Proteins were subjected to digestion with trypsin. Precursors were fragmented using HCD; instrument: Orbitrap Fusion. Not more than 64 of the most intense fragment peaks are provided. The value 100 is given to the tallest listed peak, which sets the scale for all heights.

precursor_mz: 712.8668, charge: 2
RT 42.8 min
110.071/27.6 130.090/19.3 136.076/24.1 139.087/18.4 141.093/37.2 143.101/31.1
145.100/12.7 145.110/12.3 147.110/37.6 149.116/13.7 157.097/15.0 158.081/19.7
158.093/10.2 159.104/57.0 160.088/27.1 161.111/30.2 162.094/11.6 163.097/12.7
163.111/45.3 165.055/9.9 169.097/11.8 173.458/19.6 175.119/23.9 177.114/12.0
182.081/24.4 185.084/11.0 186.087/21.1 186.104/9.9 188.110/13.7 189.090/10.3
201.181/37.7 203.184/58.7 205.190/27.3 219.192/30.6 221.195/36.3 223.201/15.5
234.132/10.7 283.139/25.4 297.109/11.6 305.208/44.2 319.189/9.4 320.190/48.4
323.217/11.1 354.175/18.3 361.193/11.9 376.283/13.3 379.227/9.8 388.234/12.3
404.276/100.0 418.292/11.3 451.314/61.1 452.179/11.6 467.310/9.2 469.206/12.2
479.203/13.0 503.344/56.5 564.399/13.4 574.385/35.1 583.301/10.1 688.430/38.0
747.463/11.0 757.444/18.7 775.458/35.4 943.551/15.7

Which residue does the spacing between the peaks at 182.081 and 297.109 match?
It works out to 115.028, which fits aspartate (D) (residue mass 115.027).

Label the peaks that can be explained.
y1 +Y (182.081), y2 +D (297.109), b1 +[+304.2054]-V (404.276), b2 +V (503.344), b3 +A (574.385), b4 +N (688.430), b5 +S (775.458), b7 +PA (943.551), b5-H2O (757.444), a1 (376.283), a5 (747.463), internal-PAN (283.139), internal-PANA (354.175), internal-PANAD (469.206), immonium Y (136.076)

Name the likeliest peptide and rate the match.
[+304.2054]-VVANSPANADY (prob. 99%)

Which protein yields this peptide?
LIM domain binding 3 (A0A8D2C6K9), residues 108 to 118; number of other genes with the same peptide: 3.

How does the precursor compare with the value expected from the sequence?
The calculated m/z comes out at 712.8698, for an error of -4.2 ppm.